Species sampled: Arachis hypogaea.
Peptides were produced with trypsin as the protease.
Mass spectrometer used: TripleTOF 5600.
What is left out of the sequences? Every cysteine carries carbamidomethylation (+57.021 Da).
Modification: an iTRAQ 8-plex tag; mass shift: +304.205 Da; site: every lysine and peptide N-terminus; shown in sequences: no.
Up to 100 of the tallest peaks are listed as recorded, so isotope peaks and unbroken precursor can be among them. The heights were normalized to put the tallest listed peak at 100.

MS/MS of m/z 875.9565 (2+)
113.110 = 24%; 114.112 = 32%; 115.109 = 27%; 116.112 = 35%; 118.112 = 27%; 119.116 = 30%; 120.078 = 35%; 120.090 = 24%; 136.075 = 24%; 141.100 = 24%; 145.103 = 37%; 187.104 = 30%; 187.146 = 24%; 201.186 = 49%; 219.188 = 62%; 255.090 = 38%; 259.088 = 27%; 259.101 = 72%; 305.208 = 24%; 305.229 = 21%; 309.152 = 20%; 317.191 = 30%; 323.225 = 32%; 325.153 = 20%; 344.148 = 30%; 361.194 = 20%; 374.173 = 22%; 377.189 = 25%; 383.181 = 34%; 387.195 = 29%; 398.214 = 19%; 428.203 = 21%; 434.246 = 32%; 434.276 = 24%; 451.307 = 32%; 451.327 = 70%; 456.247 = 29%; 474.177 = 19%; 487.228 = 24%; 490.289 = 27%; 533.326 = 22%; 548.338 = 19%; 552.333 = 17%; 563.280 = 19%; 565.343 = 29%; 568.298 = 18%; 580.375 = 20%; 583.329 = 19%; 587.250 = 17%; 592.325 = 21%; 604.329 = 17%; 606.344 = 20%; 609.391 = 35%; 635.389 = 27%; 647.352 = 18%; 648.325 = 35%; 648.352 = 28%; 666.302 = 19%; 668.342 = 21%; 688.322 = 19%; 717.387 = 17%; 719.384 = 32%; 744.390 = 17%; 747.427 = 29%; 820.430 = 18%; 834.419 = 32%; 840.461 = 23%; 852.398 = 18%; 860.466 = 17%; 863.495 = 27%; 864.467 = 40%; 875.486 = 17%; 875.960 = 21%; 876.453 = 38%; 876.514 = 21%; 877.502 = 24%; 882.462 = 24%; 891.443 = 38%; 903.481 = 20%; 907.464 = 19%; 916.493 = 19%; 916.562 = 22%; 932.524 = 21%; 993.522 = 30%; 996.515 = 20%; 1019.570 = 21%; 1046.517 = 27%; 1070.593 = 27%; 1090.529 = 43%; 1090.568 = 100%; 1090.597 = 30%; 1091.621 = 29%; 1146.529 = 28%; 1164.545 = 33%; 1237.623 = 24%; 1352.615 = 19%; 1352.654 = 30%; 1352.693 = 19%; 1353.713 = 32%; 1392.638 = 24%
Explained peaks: no ion series assigned
Top hit: no reliable match